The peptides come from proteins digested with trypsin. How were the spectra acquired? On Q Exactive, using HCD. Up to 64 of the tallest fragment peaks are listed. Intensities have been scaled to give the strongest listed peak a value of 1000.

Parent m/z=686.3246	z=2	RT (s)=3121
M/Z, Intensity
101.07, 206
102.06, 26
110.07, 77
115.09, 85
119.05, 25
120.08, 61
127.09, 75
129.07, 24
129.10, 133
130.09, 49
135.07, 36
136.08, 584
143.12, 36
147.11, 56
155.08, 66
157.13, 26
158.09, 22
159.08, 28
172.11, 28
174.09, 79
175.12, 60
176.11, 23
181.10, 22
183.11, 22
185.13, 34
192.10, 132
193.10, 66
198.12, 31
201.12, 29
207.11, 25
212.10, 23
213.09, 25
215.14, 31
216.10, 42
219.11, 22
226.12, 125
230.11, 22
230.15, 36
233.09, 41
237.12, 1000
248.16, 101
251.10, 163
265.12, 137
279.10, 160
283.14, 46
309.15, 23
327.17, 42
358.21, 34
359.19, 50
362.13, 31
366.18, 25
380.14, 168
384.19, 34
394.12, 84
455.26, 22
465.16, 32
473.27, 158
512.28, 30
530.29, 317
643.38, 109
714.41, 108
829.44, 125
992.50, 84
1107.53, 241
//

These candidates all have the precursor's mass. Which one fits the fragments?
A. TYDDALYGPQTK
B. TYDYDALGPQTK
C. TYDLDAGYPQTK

Choice B (TYDYDALGPQTK). Matches (b and y ions) = 8 for A, 11 for B and 7 for C.

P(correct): 99%
Peak identities: 101.07 is imm(Q), 127.09 is GP-CO internal, 129.10 is y1-H2O, 130.09 is y1-NH3, 136.08 is imm(Y), 147.11 is y1, 155.08 is GP internal, 157.13 is AL-CO internal, 185.13 is AL internal, 198.12 is PQ-CO internal, 212.10 is QT-H2O internal, 226.12 is PQ internal, 230.11 is QT internal, 230.15 is y2-H2O, 237.12 is a2, 248.16 is y2, 251.10 is YD-CO internal, 265.12 is b2, 279.10 is YD internal, 283.14 is GPQ internal, 309.15 is PQT-H2O internal, 327.17 is PQT internal, 358.21 is y3-H2O, 359.19 is y3-NH3, 362.13 is b3-H2O, 380.14 is b3, 384.19 is GPQT internal, 394.12 is DYD internal, 455.26 is y4-H2O, 465.16 is DYDA internal, 473.27 is y4, 512.28 is y5-H2O, 530.29 is y5, 643.38 is y6, 714.41 is y7, 829.44 is y8, 992.50 is y9, 1107.53 is y10